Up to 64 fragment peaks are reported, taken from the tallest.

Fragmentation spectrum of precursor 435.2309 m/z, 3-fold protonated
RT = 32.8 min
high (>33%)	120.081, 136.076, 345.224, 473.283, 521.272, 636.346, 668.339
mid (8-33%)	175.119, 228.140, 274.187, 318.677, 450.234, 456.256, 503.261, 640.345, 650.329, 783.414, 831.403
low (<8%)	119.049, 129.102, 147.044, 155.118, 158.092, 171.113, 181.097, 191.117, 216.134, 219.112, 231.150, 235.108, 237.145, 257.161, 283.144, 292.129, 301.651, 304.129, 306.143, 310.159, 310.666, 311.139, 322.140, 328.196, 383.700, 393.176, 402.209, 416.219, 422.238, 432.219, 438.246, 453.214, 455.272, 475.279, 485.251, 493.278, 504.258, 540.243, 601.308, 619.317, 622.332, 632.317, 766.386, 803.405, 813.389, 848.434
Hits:
1. KSSFAFYQAVR (prob. 0.99)
Elemental formula: C61H90N16O16
Calculated mass: 1302.6721 Da
Precursor mass error: -0.9 ppm
Order not fixed by the main ion series: K1-S2, S3-F4
Ion assignments:
imm F 120.081
imm Y 136.076
y_1-NH3 158.092
internal-AV 171.113
y_1 175.119
internal-FA-CO 191.117
b_2 216.134
internal-FA 219.112
internal-SF 235.108
y_4(2+) 237.145
y_2-NH3 257.161
y_2 274.187
internal-FY-CO 283.144
internal-YQ 292.129
internal-SSF-H2O 304.129
internal-SFA 306.143
internal-FY 311.139
y_5(2+) 318.677
internal-SSF 322.140
y_3-NH3 328.196
y_3 345.224
y_6-NH3(2+) 383.700
internal-SSFA 393.176
a_4 422.238
b_4 450.234
internal-SFAF 453.214
y_4-H2O 455.272
y_4-NH3 456.256
y_4 473.283
a_5 493.278
b_5-H2O 503.261
b_5 521.272
y_5-NH3 619.317
y_5 636.346
a_6 640.345
b_6-H2O 650.329
b_6 668.339
y_6-NH3 766.386
y_6 783.414
a_7 803.405
b_7-H2O 813.389
b_7 831.403

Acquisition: The sample: run type: standard. Fragmentation = HCD. The peptides are synthetic standards.